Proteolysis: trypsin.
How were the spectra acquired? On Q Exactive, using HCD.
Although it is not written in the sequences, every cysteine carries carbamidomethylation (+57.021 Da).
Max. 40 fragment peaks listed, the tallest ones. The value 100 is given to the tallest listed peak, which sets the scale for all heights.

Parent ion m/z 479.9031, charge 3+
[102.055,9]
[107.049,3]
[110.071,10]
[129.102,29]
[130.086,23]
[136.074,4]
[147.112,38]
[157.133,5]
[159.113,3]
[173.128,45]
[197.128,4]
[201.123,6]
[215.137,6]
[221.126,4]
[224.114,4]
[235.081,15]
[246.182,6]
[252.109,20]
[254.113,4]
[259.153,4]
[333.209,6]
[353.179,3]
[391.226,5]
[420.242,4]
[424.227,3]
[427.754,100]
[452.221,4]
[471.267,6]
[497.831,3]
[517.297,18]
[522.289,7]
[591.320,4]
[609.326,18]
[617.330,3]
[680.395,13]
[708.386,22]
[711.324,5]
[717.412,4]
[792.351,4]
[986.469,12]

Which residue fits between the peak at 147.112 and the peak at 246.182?
The distance between the peaks is 99.070, which fits the residue mass of valine (V), 99.068.

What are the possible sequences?
SLNHPENEPSSVK
Estimated confidence: 99%

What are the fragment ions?
y1 = 147.112, y2 = 246.182, y3 = 333.209, y4 = 420.242, y5 = 517.297, y5²⁺ = 259.153, y9 = 986.469, b2 = 201.123, b4 = 452.221, b7 = 792.351, y1-H2O = 129.102, y1-NH3 = 130.086, a2 = 173.128, a4 = 424.227, imm E = 102.055, imm H = 110.071

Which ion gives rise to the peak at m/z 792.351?
Ion: b7. m/z: 792.351. Corresponds to the first 7 residues (SLNHPEN), charge 1+.

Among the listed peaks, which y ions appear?
y1, y2, y3, y4, y5 and y9.